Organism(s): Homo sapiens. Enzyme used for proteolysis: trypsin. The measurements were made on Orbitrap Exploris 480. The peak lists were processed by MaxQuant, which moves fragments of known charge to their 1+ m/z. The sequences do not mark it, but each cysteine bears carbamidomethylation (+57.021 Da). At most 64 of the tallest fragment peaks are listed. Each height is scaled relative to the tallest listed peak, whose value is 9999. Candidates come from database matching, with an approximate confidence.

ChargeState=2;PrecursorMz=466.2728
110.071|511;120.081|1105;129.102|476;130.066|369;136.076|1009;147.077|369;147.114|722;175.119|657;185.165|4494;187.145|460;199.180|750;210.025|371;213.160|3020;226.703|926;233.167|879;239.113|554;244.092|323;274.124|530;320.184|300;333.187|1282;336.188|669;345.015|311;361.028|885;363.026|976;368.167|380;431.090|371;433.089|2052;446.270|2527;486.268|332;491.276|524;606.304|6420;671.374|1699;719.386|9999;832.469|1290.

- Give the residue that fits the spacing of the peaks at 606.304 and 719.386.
  With a residue mass of 113.084, leucine or isoleucine (L/I) matches the gap of 113.082.

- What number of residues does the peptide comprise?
  Peptide length = 8 residues.

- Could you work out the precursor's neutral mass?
  Multiplying (m/z − 1.00728) by 2 gives a neutral mass of 930.531 Da.

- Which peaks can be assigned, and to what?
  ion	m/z
y1 +R	175.119
y3 +AS	333.187
y4 +L	446.270
y5 +C	606.304
y6 +I	719.386
y7 +L	832.469
b2 +VL	213.160
b4 +IC	486.268
a2	185.165
int. IC	274.124

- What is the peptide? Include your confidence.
  VLICLASR - 0.99

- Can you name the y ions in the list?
  y1, y3, y4, y5, y6 and y7.

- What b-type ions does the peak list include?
  b2 and b4.

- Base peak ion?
  The annotation at m/z 719.386 is y6, which stands for the last 6 residues (ICLASR), charge 1+.

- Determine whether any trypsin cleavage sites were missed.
  No missed cleavages.